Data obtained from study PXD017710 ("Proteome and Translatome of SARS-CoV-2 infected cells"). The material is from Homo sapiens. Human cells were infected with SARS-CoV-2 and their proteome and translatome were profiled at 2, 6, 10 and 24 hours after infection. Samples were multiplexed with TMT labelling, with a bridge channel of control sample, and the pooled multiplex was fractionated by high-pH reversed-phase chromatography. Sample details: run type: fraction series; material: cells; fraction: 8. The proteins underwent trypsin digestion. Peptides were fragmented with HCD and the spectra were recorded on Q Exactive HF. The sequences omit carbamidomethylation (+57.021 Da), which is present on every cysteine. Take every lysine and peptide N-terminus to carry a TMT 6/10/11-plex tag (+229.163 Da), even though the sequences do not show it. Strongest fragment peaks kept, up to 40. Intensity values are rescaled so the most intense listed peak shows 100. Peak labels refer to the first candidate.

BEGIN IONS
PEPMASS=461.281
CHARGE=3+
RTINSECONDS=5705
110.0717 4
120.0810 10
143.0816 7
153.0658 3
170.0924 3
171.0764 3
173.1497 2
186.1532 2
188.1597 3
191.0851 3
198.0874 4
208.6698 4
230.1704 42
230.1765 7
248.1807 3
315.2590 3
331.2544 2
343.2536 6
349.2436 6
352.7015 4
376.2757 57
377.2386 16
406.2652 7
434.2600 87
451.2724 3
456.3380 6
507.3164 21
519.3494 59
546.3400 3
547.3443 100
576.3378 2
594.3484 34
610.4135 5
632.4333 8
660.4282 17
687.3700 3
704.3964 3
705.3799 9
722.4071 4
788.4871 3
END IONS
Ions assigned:
y1	376.2757
y2	507.3164
y3	594.3484
y4	722.4071
b1	377.2386
b2	434.2600
b3	547.3443
b4	660.4282
b5	788.4871
y3-18	576.3378
y4-18	704.3964
y4-17	705.3799
y4-18^2	352.7015
a1	349.2436
a2	406.2652
a3	519.3494
a4	632.4333
imm(F)	120.0810
tag ion	230.1704
Peptide call: FGLIQSMK, probability 99%
Mods: only the fixed ones; Formula: C58[13C]8H110N12[15N]2O15S; Calculated mass: 1380.8205 Da; Bonds covered: 7 of 7; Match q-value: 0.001; Protein match: IST1 homolog (IST1, P53990); Location: 83-90